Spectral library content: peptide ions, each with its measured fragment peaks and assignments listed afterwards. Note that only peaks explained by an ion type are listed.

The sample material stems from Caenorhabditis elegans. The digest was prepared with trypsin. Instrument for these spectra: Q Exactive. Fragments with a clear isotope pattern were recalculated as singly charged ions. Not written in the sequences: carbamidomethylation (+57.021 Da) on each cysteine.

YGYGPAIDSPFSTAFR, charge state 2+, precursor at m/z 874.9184
(141.102,6) (internal PA-CO)
(155.081,2) (internal GP)
(169.097,11) (internal PA)
(175.118,3) (y1)
(221.092,7) (b2)
(226.118,11) (internal GPA)
(282.180,4) (internal PAI)
(389.182,3) (internal YGPA)
(441.182,4) (b4)
(581.295,5) (y5)
(591.263,3) (b6-H2O)
(683.340,3) (y13²⁺)
(704.340,2) (b7-H2O)
(825.428,40) (y7)
(912.458,67) (y8)
(1027.483,100) (y9)
(1140.574,34) (y10)
(1211.615,11) (y11)
(1308.655,39) (y12)
(1365.669,22) (y13)
Est. probability: 99%

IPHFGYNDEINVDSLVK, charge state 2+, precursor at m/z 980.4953
(147.113,15) (y1)
(183.149,5) (a2)
(186.124,2) (internal NV-CO)
(201.123,2) (internal SL)
(207.124,2) (internal PH-CO)
(211.144,4) (b2)
(214.118,3) (internal NV)
(228.135,2) (internal IN)
(228.171,2) (y2-H2O)
(235.119,19) (internal PH)
(246.181,15) (y2)
(257.140,13) (internal HF-CO)
(285.134,22) (internal HF)
(316.150,2) (internal DSL)
(329.145,3) (internal NVD)
(330.192,8) (b3-H2O)
(342.156,2) (internal HFG)
(348.203,20) (b3)
(359.265,4) (y3)
(382.187,4) (internal PHF)
(446.297,20) (y4)
(467.276,4) (a4)
(495.271,7) (b4)
(505.219,2) (internal HFGY)
(552.293,2) (b5)
(561.324,9) (y5)
(602.272,2) (internal PHFGY)
(660.393,4) (y6)
(715.356,2) (b6)
(757.847,3) (b13²⁺)
(774.436,8) (y7)
(806.893,1) (y14²⁺)
(829.397,2) (b7)
(887.520,5) (y8)
(944.424,4) (b8)
(1016.562,8) (y9)
(1073.464,11) (b9)
(1131.588,5) (y10)
(1158.552,1) (a10)
(1186.549,6) (b10)
(1245.629,10) (y11)
(1282.574,2) (b11-H2O)
(1283.564,2) (b11-NH3)
(1300.594,14) (b11)
(1371.660,2) (a12)
(1399.664,7) (b12)
(1408.691,7) (y12)
(1447.695,2) (y13-H2O)
(1465.714,42) (y13)
(1514.690,6) (b13)
(1583.710,12) (b14-H2O)
(1594.775,2) (y14-H2O)
(1601.718,10) (b14)
(1612.784,31) (y14)
(1686.802,2) (a15)
(1714.805,4) (b15)
(1731.828,10) (y15-H2O)
(1749.842,100) (y15)
(1828.878,5) (y16-H2O)
(1846.894,38) (y16)
(1959.970,49) (p)
Est. probability: 99%

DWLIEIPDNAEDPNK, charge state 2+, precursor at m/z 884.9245
(274.120,14) (a2)
(284.104,4) (b2-H2O)
(302.113,76) (b2)
(358.207,27) (y3)
(415.196,54) (b3)
(473.234,6) (y4)
(528.277,5) (b4)
(642.237,28) (internal PDNAED)
(657.325,6) (b5)
(999.438,100) (y9)
(1241.563,27) (y11)
Est. probability: 99%